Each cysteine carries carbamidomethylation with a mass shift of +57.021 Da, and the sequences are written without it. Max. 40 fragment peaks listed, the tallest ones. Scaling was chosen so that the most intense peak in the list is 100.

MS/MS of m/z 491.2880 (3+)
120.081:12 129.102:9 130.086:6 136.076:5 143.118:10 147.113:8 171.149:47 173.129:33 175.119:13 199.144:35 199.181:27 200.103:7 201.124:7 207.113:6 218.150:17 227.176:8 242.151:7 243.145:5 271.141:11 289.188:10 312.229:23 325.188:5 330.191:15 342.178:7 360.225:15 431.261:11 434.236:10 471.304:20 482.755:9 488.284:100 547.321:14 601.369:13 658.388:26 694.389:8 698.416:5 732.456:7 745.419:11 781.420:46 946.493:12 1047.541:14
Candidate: VVLITGGSSGIGAAAAK, secure
PTMs: none | Calculated monoisotopic mass: 1470.8406 Da | Mass error: +1.1 ppm | Explained intensity: 65% | Backbone bonds with an ion: 13 of 16 | Protein: Uncharacterized oxidoreductase Rv1543 (Rv1543, P9WGS1) | Species: Mycobacterium tuberculosis | Measured neutral mass: 1470.842 Da | Order not shown by the fragments: G6-S8
Interpreted peaks:
147.113: y1
218.150: y2
289.188: y3
360.225: y4
431.261: y5
488.284: y6
601.369: y7
658.388: y8
745.419: y9
946.493: y12
1047.541: y13
199.144: b2
312.229: b3
129.102: y1-H2O
130.086: y1-NH3
201.124: y2-NH3
171.149: a2
199.181: int LI-CO
200.103: int GAA
227.176: int LI
242.151: int IGA
271.141: int GAAA
Likely also present: SISFLASTR, charge 2, m/z 491.27; its peaks: y1 175.119, y4 434.236, y5 547.321, y6 694.389, y7 781.420

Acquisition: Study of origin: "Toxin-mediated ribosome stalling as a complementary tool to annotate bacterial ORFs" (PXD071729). Sample species: Mycobacterium tuberculosis H37Rv. The digestion used trypsin. These spectra were measured on Orbitrap Eclipse.